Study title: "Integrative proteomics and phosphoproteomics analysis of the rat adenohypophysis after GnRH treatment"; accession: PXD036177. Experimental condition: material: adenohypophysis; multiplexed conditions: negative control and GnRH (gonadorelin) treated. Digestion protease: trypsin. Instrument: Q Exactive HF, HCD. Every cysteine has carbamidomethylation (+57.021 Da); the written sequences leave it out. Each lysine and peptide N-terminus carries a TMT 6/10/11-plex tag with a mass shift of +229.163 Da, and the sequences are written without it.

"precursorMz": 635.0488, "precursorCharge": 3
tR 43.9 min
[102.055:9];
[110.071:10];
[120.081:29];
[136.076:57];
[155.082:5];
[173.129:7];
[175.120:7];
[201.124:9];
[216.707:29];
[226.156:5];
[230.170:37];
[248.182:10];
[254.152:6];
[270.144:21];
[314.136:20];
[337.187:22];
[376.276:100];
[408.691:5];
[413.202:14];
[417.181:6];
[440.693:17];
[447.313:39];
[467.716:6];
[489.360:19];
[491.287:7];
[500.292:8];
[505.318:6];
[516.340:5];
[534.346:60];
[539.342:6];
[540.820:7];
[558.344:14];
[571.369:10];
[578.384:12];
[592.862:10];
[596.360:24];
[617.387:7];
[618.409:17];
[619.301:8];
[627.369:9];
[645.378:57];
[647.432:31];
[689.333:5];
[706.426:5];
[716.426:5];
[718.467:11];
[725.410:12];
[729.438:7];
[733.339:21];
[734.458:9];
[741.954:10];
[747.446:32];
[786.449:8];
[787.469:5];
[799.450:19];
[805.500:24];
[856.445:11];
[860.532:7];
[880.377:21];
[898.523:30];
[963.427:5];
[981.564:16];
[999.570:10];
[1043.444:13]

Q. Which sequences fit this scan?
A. TNLSPGVTVSALSAK (prob. 99%)

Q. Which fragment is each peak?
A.
- 155.08: int PG
- 173.13: int LS-CO
- 201.12: int LS
- 230.17: intact tag
- 254.15: int PGV
- 376.28: y1
- 447.31: y2
- 516.34: y3-H2O
- 534.35: y3
- 558.34: b3
- 617.39: a4
- 627.37: b4-H2O
- 645.38: b4
- 647.43: y4
- 718.47: y5
- 725.41: b5-NH3
- 799.45: b6
- 805.50: y6
- 898.52: b7
- 981.56: b8-H2O
- 999.57: b8

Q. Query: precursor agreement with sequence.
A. The expected m/z is 635.0470, making the error +2.8 ppm.